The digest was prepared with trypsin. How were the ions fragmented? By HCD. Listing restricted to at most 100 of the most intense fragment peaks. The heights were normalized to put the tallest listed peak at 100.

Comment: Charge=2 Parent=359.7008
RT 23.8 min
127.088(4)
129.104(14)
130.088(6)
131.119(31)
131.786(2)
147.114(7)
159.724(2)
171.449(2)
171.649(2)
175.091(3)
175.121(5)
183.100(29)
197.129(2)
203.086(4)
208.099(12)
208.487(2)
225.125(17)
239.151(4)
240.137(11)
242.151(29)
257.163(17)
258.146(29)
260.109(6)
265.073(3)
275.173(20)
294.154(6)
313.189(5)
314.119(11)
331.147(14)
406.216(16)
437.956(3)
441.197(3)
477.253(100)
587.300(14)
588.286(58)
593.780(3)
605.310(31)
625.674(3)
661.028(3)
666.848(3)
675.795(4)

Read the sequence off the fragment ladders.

Precursor m/z = 359.7008, charge = 2+, neutral mass = 717.387 Da.

y ladder as read from the C-terminus, with water plus a proton (19.018) as the base:
y1 147.114: +128.096 = K
y2 275.173: +128.059 = Q
y3 406.216: +131.043 = M
y4 477.253: +71.037 = A
y5 605.310: +128.057 = Q
From the last y ion up to MH+: 113.08 = L/I

b series (read from the N-terminus; start 1.007, a proton):
b2 242.151: +241.144 = perhaps L/I + Q (order unknown)
b3 313.189: +71.038 = A
What is left from the last b ion to MH+ less water: 387.19 = residues not identified by this step

The matching sequence is LQAMQK, which has a calculated mass of 717.384 Da. These steps cannot tell L from I.

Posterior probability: 99%
Matched peaks:
ion	m/z
y1-H2O	129.104
y1-NH3	130.088
y1	147.114
internal AM-CO	175.091
internal AM	203.086
b2-NH3	225.125
b2	242.151
y2-H2O	257.163
y2-NH3	258.146
internal MQ	260.109
y2	275.173
b3	313.189
internal QAM	331.147
y3	406.216
y4	477.253
y5-NH3	588.286
y5	605.310